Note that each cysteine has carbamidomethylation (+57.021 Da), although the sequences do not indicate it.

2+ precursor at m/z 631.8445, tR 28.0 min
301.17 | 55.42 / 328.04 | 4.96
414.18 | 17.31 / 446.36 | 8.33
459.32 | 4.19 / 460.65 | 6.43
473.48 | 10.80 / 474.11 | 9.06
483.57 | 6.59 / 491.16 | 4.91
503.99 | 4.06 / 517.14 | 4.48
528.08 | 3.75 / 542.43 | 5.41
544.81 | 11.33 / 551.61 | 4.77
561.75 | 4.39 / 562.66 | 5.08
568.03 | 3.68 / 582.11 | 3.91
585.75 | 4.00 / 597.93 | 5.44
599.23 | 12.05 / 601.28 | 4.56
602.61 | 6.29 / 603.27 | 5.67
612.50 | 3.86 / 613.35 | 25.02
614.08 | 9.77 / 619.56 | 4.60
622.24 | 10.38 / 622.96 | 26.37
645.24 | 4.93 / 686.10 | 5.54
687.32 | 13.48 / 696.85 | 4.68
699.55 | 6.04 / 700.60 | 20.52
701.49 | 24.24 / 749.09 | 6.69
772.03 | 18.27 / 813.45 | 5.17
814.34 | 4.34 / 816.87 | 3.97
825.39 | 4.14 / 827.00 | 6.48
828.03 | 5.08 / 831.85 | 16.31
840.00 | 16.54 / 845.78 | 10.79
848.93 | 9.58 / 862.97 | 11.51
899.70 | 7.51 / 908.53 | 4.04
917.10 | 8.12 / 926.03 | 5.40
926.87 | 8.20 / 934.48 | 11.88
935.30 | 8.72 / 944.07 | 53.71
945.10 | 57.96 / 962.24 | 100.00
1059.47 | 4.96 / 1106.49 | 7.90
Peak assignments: 301.17: y3, 414.18: y4, 614.08: y6, 772.03: y8, 1106.49: y11, 582.11: y12 2+, 328.04: b4, 491.16: b5, 962.24: b10, 1059.47: b11, 474.11: b5-NH3, 944.07: b10-H2O, 622.96: prec-H2O 2+
Possible peptides:
* VGGNYASSLLPGK, 0.99
Mass error: +6.2 ppm; Share of listed intensity explained: 41%; Bond coverage: 8 of 12; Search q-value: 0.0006; Source protein: Branched-chain-amino-acid aminotransferase (C8U37_1301, A0A2T5I8S7); Measured neutral mass: 1261.674 Da; Order not shown by the fragments: G3-N4, A6-S7, S8-L9, G12-K13

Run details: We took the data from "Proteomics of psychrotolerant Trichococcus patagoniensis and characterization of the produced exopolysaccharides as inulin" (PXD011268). The sample originates from Trichococcus patagoniensis. The study examines cold adaptation in the psychrotolerant bacterium Trichococcus patagoniensis, which grows best at 30 °C but can grow below 0 °C and produces exopolysaccharide in the cold. Proteomes of cells grown at 0 °C and 30 °C were compared in quadruplicate cultures. Each sample was split into 4 gel slices, and the exopolysaccharide was characterised. Conditions of this sample: strain: DSM 18806T; material: cells; treatment: growth at 0 °C; extract: French press lysate, in-gel tryptic digest; fraction: gel slice c. Enzyme: trypsin. The mass spectrometer used was LTQ Orbitrap, with CID as the fragmentation method. Expect fragment mass errors of up to 0.5 m/z.